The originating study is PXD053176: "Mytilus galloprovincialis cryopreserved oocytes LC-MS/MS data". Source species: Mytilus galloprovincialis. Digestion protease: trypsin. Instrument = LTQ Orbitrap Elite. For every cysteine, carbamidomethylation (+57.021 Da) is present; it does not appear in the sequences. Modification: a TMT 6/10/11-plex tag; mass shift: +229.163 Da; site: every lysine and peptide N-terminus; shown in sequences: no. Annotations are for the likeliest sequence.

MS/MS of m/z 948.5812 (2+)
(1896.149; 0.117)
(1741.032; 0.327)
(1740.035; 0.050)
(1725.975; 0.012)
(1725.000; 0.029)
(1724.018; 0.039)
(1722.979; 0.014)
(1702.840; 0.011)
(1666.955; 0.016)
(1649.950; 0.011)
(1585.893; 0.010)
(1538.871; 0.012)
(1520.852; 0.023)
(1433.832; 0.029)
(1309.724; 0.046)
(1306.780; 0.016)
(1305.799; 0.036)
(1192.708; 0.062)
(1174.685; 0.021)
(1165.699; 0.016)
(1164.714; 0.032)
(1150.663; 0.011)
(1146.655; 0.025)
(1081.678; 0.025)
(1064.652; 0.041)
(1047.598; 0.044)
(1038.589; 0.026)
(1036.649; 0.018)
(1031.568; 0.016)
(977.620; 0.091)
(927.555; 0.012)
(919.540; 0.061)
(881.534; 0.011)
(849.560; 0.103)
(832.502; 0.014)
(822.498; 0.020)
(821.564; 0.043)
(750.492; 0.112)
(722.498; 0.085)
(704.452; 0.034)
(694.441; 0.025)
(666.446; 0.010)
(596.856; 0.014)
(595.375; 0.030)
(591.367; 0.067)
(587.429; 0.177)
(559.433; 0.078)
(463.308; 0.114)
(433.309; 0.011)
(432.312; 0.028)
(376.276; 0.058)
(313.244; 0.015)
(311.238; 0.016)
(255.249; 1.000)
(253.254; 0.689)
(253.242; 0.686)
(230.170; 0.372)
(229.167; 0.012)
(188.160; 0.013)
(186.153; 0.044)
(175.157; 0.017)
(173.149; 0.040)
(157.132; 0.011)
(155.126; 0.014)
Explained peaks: 376.276: y1, 463.308: y2, 591.367: y3, 704.452: y4, 832.502: y5, 919.540: y6, 1047.598: y7, 1309.724: y9, 587.429: b1, 750.492: b2, 849.560: b3, 977.620: b4, 1064.652: b5, 1192.708: b6, 596.856: b6^2, 1305.799: b7, 559.433: a1, 722.498: a2, 821.564: a3, 1036.649: a5, 1164.714: a6, 1896.149: p, 230.170: tag ion
Interpretation: KYVQSQLQSK (0.99)
Modified residues: only the fixed ones
Elemental formula: C77[13C]12H149N18[15N]3O23
Precursor mass error: +1.6 ppm
Backbone bonds with an ion: 9 of 9